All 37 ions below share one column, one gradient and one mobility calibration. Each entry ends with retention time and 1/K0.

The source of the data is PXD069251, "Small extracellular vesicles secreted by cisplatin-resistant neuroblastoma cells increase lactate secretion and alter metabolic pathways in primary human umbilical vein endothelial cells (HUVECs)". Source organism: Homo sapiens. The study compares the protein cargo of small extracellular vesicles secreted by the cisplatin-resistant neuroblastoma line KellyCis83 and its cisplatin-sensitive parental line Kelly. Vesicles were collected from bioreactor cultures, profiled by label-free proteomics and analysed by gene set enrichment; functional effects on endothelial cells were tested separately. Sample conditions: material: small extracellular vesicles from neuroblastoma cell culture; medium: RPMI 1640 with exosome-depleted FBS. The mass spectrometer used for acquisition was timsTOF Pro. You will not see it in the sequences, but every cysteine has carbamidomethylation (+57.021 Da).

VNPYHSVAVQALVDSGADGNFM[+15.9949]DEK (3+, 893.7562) RT 35.9 min; 1/K0 = 1.020
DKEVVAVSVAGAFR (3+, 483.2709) RT 30.9 min; 1/K0 = 0.828
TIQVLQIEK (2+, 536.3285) RT 29.0 min; 1/K0 = 0.858
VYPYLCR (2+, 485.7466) RT 22.0 min; 1/K0 = 0.817
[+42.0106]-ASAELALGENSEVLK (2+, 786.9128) RT 34.2 min; 1/K0 = 1.080
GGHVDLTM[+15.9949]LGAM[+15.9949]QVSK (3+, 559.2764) RT 22.7 min; 1/K0 = 0.786
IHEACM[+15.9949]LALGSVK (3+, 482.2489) RT 20.9 min; 1/K0 = 0.753
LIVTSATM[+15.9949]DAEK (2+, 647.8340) RT 18.6 min; 1/K0 = 0.986
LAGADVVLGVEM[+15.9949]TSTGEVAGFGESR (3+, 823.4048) RT 44.9 min; 1/K0 = 1.057
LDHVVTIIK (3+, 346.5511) RT 21.7 min; 1/K0 = 0.742
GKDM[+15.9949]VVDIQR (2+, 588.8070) RT 12.6 min; 1/K0 = 0.886
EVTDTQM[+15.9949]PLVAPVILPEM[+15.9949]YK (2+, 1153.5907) RT 43.6 min; 1/K0 = 1.234
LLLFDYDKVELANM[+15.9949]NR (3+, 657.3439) RT 41.2 min; 1/K0 = 0.901
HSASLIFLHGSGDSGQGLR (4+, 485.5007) RT 25.2 min; 1/K0 = 0.799
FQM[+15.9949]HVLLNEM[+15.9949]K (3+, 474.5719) RT 17.0 min; 1/K0 = 0.800
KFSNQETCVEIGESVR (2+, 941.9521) RT 21.3 min; 1/K0 = 1.104
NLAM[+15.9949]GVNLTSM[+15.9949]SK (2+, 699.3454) RT 21.5 min; 1/K0 = 0.969
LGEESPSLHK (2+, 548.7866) RT 11.3 min; 1/K0 = 0.858
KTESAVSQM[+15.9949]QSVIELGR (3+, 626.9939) RT 22.0 min; 1/K0 = 0.822
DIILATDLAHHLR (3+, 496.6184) RT 33.9 min; 1/K0 = 0.804
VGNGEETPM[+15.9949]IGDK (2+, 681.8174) RT 15.0 min; 1/K0 = 0.935
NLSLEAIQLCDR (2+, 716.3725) RT 37.4 min; 1/K0 = 0.969
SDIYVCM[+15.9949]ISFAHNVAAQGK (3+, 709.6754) RT 32.5 min; 1/K0 = 0.932
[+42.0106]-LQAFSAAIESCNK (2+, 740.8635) RT 37.3 min; 1/K0 = 0.986
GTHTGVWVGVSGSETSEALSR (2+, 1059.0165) RT 27.4 min; 1/K0 = 1.200
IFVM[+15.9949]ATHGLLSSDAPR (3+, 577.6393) RT 28.9 min; 1/K0 = 0.880
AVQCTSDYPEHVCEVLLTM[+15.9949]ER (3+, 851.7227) RT 34.8 min; 1/K0 = 1.029
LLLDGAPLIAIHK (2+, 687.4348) RT 41.1 min; 1/K0 = 1.004
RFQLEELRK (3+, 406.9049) RT 16.8 min; 1/K0 = 0.720
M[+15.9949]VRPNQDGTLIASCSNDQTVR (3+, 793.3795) RT 18.9 min; 1/K0 = 1.022
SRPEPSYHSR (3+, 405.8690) RT 8.8 min; 1/K0 = 0.740
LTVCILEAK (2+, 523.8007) RT 31.9 min; 1/K0 = 0.853
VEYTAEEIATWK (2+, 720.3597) RT 32.8 min; 1/K0 = 1.016
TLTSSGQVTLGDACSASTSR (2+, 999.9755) RT 23.4 min; 1/K0 = 1.170
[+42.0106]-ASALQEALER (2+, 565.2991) RT 28.3 min; 1/K0 = 0.861
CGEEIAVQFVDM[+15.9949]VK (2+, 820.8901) RT 40.3 min; 1/K0 = 1.104
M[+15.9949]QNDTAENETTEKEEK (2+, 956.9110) RT 7.8 min; 1/K0 = 1.084